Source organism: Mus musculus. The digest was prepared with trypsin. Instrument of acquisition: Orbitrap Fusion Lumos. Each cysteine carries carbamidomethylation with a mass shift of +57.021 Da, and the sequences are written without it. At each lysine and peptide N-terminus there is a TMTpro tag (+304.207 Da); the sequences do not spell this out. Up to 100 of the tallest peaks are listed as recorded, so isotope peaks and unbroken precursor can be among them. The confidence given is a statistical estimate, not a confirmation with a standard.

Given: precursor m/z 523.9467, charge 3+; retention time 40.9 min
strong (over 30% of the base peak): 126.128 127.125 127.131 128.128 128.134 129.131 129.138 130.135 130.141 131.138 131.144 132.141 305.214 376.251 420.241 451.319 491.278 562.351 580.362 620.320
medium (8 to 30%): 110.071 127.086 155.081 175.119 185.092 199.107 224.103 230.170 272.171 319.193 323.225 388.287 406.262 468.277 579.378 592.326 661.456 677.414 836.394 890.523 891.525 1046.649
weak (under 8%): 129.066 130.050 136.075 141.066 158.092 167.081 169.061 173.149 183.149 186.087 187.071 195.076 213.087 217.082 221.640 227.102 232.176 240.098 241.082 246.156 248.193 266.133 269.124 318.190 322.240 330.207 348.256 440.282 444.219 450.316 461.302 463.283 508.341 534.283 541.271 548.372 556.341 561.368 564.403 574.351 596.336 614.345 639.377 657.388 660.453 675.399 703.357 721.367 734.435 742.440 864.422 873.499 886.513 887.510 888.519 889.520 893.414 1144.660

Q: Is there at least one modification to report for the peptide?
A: Nope.

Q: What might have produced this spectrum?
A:
* DAETDGPEK (confidence 99%)

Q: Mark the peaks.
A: 451.319 y1+ | 129.131 tag reporter | 130.135 tag reporter | 130.141 tag reporter | 126.128 tag reporter | 128.128 tag reporter | 128.134 tag reporter | 132.141 tag reporter | 131.138 tag reporter | 129.138 tag reporter | 131.144 tag reporter | 127.125 tag reporter | 127.131 tag reporter | 580.362 y2+ | 305.214 whole tag | 491.278 b2+ | 562.351 y2-H2O+ | 620.320 b3+ | 420.241 b1+ | 677.414 y3+ | 592.326 a3+ | 836.394 b5+ | 703.357 b4-H2O+ | 463.283 a2+ | 893.414 b6+ | 734.435 y4+ | 721.367 b4+ | 330.207 y3-H2O++

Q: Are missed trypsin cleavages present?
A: No missed sites.

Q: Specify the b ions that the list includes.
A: b1, b2, b3, b4, b5 and b6.